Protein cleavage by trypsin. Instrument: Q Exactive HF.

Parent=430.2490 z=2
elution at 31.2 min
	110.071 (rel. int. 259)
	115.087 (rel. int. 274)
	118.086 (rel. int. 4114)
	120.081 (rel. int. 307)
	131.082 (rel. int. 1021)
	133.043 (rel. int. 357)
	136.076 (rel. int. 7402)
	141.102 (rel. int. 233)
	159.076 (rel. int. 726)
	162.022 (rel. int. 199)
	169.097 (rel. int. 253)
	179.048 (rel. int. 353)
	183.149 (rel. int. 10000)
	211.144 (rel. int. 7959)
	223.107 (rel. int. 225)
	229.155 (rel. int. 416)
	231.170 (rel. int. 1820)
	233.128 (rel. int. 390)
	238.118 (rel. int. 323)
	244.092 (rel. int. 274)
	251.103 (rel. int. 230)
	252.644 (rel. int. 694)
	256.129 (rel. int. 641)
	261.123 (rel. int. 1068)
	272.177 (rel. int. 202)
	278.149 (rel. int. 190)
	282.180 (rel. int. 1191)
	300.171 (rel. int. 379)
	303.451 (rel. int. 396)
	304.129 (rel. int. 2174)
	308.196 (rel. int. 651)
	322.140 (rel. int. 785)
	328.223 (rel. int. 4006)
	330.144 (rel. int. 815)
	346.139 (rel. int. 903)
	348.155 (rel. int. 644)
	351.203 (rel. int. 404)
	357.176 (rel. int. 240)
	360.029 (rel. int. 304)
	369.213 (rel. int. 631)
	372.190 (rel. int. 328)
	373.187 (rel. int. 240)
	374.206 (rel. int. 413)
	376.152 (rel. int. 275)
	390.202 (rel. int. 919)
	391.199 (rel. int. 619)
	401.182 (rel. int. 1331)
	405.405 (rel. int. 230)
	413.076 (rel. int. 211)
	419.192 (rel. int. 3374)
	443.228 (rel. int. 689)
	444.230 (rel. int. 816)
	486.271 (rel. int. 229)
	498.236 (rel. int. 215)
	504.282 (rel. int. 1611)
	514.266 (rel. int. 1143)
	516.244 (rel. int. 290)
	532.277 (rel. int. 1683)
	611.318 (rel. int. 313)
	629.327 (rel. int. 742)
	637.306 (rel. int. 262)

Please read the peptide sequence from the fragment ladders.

Converting the precursor at m/z 430.2490 (2+) to neutral mass gives 858.483 Da.

Starting from water plus a proton (19.018), the y series reads from the C-terminus:
y1 118.086: +99.068 = V
y2 231.170: +113.084 = L/I
y3 328.223: +97.053 = P
Intact peptide (MH+) less the final y ion: 531.27 = unidentified residues

b series, reading in from the N-terminus, initial value a proton (1.007):
b2 159.076: +158.069 = a gap that may be A + S, or G + T (this step gives no order)
b3 322.140: +163.064 = Y
b4 419.192: +97.052 = P
b5 532.277: +113.085 = L/I
b6 629.327: +97.050 = P
MH+ - H2O - last b ion: 212.15 = a gap that may be L/I + V (this step gives no order)

These singly charged ions give only part of the sequence: [158.069 Da]YPLPLV. Mass does not tell L from I, so L stands for either.

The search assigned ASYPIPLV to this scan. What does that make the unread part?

Gap 158.069 -> AS (158.069)
Whole peptide: calculated 858.485 Da, measured 858.483.

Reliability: 99%
Assigned peaks:
118.086: y1+
231.170: y2+
328.223: y3+
159.076: b2+
322.140: b3+
419.192: b4+
532.277: b5+
629.327: b6+
304.129: b3-H2O+
401.182: b4-H2O+
514.266: b5-H2O+
611.318: b6-H2O+
131.082: a2+
391.199: a4+
504.282: a5+
183.149: internal PI-CO
211.144: internal PI
223.107: internal SY-CO
233.128: internal YP-CO
251.103: internal SY
261.123: internal YP
308.196: internal PIP
330.144: internal SYP-H2O
348.155: internal SYP
374.206: internal YPI
136.076: Imm-Y